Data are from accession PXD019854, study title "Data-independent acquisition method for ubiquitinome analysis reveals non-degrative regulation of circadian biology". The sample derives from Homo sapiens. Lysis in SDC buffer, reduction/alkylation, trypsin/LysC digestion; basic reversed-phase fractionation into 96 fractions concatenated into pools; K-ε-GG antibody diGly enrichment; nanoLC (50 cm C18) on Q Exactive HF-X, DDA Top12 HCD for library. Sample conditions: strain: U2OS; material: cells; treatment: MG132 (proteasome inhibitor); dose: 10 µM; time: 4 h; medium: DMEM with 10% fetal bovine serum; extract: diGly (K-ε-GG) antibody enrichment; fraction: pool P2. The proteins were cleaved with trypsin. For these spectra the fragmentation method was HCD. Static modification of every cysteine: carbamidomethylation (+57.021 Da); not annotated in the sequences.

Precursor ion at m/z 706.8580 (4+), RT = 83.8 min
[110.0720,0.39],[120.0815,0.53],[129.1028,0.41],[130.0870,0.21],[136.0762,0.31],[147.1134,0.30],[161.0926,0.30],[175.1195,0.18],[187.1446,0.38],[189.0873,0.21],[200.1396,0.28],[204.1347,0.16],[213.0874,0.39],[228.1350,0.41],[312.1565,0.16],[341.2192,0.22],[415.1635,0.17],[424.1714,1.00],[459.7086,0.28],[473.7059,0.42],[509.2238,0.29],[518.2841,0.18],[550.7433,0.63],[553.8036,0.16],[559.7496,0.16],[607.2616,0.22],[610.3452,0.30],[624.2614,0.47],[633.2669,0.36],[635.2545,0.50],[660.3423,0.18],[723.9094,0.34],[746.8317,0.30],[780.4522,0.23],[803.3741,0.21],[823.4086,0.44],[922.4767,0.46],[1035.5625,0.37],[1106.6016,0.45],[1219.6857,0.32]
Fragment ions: 110.0720 (Imm-H); 129.1028 (y1-H2O); 130.0870 (y1-NH3); 136.0762 (Imm-Y); 147.1134 (y1); 161.0926 (a2); 189.0873 (b2); 200.1396 (int LN-CO); 213.0874 (int PD); 228.1350 (int LN); 312.1565 (int PDV); 341.2192 (int LNI); 415.1635 (b8-H2O++); 424.1714 (b8++); 473.7059 (b9++); 509.2238 (b10++); 518.2841 (y8++); 550.7433 (b11-H2O++); 553.8036 (y9++); 559.7496 (b11++); 607.2616 (a6); 610.3452 (y10++); 624.2614 (b12-H2O++); 633.2669 (b12++); 635.2545 (b6); 660.3423 (y5); 723.9094 (y12++); 746.8317 (b14++); 780.4522 (y13++); 803.3741 (b15++); 823.4086 (y6); 922.4767 (y7); 1035.5625 (y8); 1106.6016 (y9); 1219.6857 (y10)
Interpretation: TSGHDHPDVATM[+15.9949]LNILALVYRDQNK
Estimated probability: 0.99
Modified residues: oxidation on M12
Chemical formula: C121H194N36O40S
Calculated mass: 2823.3974 Da
Precursor error: +2.0 ppm
Measured neutral mass: 2823.403 Da